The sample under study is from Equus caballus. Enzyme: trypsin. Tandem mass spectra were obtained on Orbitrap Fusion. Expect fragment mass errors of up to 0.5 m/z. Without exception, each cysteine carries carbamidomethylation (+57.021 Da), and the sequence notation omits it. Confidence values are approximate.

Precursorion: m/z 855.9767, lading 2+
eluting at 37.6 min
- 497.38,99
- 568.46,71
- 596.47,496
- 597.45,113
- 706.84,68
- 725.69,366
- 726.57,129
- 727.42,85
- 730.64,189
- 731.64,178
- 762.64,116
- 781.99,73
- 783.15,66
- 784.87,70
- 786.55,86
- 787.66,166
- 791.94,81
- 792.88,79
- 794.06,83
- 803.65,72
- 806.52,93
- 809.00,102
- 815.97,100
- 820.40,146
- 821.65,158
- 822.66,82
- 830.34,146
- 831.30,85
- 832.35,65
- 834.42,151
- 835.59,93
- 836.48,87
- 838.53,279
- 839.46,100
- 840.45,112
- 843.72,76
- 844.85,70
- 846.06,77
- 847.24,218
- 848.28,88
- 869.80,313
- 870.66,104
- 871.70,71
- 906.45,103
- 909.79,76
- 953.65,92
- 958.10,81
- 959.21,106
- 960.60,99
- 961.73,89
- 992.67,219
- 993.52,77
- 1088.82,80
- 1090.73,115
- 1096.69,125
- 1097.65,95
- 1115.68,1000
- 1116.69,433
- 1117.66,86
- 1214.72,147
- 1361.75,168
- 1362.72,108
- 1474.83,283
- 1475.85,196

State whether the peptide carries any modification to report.
No modification to report.

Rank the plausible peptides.
HVIFVPAGSSLEDVLK
Chance of being right: 99%
Next best: nothing close

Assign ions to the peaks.
497.38 is b4 | 568.46 is a5 | 596.47 is b5 | 597.45 is b5 M+1 | 787.66 is y15²⁺ | 821.65 is b8 | 822.66 is b8 M+1 | 847.24 is prec-H2O²⁺ | 1090.73 is b11-H2O | 1115.68 is y11 | 1116.69 is y11 M+1 | 1214.72 is y12 | 1361.75 is y13 | 1362.72 is y13 M+1 | 1474.83 is y14 | 1475.85 is y14 M+1

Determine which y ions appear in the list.
y11, y12, y13, y14 and y15.

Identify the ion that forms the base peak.
m/z 1115.68 is identified as y11, representing the last 11 residues (PAGSSLEDVLK), charge 1+.

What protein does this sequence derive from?
Transcobalamin-2 (TCN2, A0A9L0TR27), residues 557 to 572.